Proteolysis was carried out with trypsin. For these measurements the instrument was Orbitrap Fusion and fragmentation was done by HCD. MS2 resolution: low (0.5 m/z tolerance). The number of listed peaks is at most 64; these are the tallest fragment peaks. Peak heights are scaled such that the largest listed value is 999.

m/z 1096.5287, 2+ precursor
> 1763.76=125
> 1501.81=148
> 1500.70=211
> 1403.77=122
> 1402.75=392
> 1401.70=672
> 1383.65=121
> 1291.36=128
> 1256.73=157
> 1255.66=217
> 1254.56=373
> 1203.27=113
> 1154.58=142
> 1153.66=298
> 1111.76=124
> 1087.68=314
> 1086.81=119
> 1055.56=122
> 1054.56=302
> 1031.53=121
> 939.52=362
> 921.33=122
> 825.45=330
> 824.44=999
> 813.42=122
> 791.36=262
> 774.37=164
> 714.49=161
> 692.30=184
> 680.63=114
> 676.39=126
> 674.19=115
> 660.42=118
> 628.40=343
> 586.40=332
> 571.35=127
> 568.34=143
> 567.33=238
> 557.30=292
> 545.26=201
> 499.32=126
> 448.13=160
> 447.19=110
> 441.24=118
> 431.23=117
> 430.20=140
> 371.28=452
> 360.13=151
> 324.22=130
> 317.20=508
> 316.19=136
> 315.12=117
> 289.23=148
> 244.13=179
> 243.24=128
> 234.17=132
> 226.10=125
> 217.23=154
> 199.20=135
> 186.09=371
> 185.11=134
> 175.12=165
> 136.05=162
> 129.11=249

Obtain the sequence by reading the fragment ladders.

The 2+ precursor at m/z 1096.5287 corresponds to a neutral mass of 2191.043 Da.

y ions read from the C-terminal end; the starting point is water plus a proton (19.018):
y2 234.17: +215.15 = tentatively K/Q + S, or N + T, order unknown
y3 371.28: +137.11 = H
y4 557.30: +186.02 = W
y5 628.40: +71.10 = A
y7 824.44: +196.04 = tentatively P + V, order unknown
y8 939.52: +115.08 = D
y9 1054.56: +115.04 = D
y10 1153.66: +99.10 = V
y11 1254.56: +100.90 = T
y12 1401.70: +147.14 = F
y13 1500.70: +99.00 = V
Last y ion to MH+: 691.35 = a gap, left open

Start at 1.007 (a proton) and follow the b series from the N-terminus:
b2 186.09: +185.08 = tentatively A + N, or G + K/Q, order unknown
b3 317.20: +131.11 = M
b4 430.20: +113.00 = L/I
b5 545.26: +115.06 = D
b6 692.30: +147.04 = F
b7 791.36: +99.06 = V

Sequence with mass gaps: [185.08]MLDFVFTVDD[196.04]AWH[215.15]. Mass does not tell L from I, so L stands for either.

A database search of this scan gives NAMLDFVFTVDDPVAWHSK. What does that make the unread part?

185.08: NA, 185.080 by calculation
196.04: PV, 196.121 by calculation
215.15: SK, 215.127 by calculation
Calculated mass 2191.041 Da; observed 2191.043 Da.

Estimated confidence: 99%
Marked peaks: y1-H2O (129.11), b2 (186.09), y2-NH3 (217.23), y2 (234.17), a3 (289.23), b3 (317.20), y3 (371.28), b4 (430.20), b5 (545.26), y4 (557.30), y5 (628.40), b6 (692.30), b7-NH3 (774.37), b7 (791.36), y7 (824.44), y7 M+1 (825.45), y8 (939.52), y9 (1054.56), y9 M+1 (1055.56), prec-H2O 2+ (1087.68), y10 (1153.66), y10 M+1 (1154.58), y11 (1254.56), y11 M+1 (1255.66), y12-H2O (1383.65), y12 (1401.70), y12 M+1 (1402.75), y13 (1500.70), y13 M+1 (1501.81)